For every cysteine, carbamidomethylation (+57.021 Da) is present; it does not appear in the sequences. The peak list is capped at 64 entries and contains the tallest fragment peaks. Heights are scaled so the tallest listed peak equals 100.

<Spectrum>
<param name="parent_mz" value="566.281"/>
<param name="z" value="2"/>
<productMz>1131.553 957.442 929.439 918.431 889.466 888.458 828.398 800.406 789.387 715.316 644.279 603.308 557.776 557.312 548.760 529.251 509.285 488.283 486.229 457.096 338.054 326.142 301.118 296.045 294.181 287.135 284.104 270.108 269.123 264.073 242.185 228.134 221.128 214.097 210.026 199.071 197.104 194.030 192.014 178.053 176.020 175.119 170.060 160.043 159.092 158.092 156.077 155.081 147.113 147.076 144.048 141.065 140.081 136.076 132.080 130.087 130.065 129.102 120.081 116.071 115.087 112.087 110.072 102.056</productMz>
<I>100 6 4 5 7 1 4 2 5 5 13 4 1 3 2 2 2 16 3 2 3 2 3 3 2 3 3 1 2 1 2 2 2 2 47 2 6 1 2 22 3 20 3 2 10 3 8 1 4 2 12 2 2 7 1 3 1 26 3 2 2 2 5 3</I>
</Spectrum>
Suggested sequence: GREWDALER
Confidence: 0.99
Other candidates: n/a
Chemical formula: C48H74N16O16; Bond coverage: 7 of 8; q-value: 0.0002; Measured neutral mass: 1130.547 Da
Peak labels: 175.119 y1+ | 488.283 y4+ | 603.308 y5+ | 789.387 y6+ | 918.431 y7+ | 529.251 b4+ | 644.279 b5+ | 715.316 b6+ | 828.398 b7+ | 957.442 b8+ | 158.092 y1-NH3+ | 287.135 y2-NH3+ | 197.104 b2-NH3+ | 326.142 b3-NH3+ | 800.406 a7+ | 1131.553 precursor+ | 102.056 imm E | 112.087 imm R-NH3 | 159.092 imm W

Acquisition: Protease: trypsin. Analysis was carried out on Orbitrap Fusion. The peak lists were processed by MaxQuant, which moves fragments of known charge to their 1+ m/z.